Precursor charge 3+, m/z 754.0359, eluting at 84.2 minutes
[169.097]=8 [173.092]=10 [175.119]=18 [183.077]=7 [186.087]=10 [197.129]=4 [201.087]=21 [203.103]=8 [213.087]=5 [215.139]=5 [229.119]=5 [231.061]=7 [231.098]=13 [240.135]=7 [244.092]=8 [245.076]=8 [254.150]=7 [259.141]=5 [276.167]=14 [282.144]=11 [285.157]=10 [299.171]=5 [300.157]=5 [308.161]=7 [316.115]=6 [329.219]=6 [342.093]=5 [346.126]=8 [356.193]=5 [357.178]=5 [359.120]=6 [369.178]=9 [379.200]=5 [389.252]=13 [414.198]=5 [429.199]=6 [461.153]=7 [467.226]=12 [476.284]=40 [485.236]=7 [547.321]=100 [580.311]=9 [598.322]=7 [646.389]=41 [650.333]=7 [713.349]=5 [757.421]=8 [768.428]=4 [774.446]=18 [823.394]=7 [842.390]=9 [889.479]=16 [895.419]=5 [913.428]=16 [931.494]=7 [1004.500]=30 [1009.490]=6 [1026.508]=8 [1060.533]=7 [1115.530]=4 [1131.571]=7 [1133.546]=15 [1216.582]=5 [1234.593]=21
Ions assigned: 173.092 = a2, 175.119 = y1, 183.077 = b2-H2O, 186.087 = int. GQ, 197.129 = int. LT-H2O, 201.087 = b2, 203.103 = int. TE-CO, 213.087 = int. TE-H2O, 215.139 = int. LT, 229.119 = int. LD, 231.061 = int. DD, 231.098 = int. TE, 244.092 = int. DQ, 245.076 = int. DE, 259.141 = y2-NH3, 276.167 = y2, 282.144 = b3-H2O, 285.157 = int. VGQ, 299.171 = int. GQL, 300.157 = b3, 316.115 = int. DEA, 346.126 = int. TED, 356.193 = int. AVGQ, 357.178 = b4, 359.120 = int. DDQ, 389.252 = y3, 414.198 = int. GQLD, 429.199 = int. LDEA, 461.153 = int. TEDD, 467.226 = b5-H2O, 476.284 = y4, 485.236 = b5, 547.321 = y5, 580.311 = b6-H2O, 598.322 = b6, 646.389 = y6, 713.349 = b7, 757.421 = y7-NH3, 774.446 = y7, 842.390 = b8, 889.479 = y8, 895.419 = b9-H2O, 913.428 = b9, 1004.500 = y9, 1009.490 = b10-NH3, 1026.508 = b10, 1115.530 = y10-H2O, 1133.546 = y10, 1216.582 = y11-H2O, 1234.593 = y11
Peptide candidates:
- EAVGQLDEALTEDDQVASLTR [0.99]
Mods: none | Calculated mass: 2259.0866 Da | Error: -0.3 ppm | Matched intensity: 87% | Bond coverage: 19 of 20 | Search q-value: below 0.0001 | Protein's organism: Paracoccus denitrificans | Residues whose order the peaks leave open: E1-A2

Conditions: The sample derives from Paracoccus denitrificans PD1222. Recorded for this sample: strain: PD1222; material: cells; time: mid-exponential phase; extract: SDS lysate, tryptic peptides (SP3). Protein digestion was performed with trypsin. Measured on Q Exactive.